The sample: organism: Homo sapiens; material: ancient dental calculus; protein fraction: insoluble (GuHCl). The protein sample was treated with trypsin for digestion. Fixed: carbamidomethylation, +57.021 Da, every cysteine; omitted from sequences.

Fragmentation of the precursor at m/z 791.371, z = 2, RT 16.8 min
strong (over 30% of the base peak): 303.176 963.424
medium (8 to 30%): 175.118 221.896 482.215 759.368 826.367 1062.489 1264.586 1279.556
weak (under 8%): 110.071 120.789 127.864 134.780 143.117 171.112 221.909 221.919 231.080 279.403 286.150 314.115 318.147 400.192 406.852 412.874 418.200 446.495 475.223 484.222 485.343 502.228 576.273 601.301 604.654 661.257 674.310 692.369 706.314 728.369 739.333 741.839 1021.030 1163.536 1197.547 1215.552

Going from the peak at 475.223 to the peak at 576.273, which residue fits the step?
Gap 101.050: threonine (T), residue mass 101.048.

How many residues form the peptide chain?
Peptide length = 14 residues.

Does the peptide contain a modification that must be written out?
Affirmative: oxidation on M3.

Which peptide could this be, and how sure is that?
#1 GIM[+15.9949]TTVHSYTGDQR (99%)

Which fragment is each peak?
[(110.07, "imm. H"), (143.12, "a2"), (171.11, "b2"), (175.12, "y1"), (286.15, "y2-NH3"), (303.18, "y2"), (318.15, "b3"), (400.19, "y3-H2O"), (418.20, "y3"), (475.22, "y4"), (482.22, "y8++"), (502.23, "b5-H2O"), (576.27, "y5"), (601.30, "b6-H2O"), (674.31, "y12-CH4SO++"), (692.37, "b7-CH4SO"), (706.31, "y12++"), (739.33, "y6"), (759.37, "parent-CH4SO++"), (826.37, "y7"), (963.42, "y8"), (1062.49, "y9"), (1163.54, "y10"), (1215.55, "b12-CH4SO"), (1264.59, "y11"), (1279.56, "b12")]

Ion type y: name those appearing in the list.
y1, y2, y3, y4, y5, y6, y7, y8, y9, y10, y11 and y12.

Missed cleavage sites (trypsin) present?
Zero missed sites.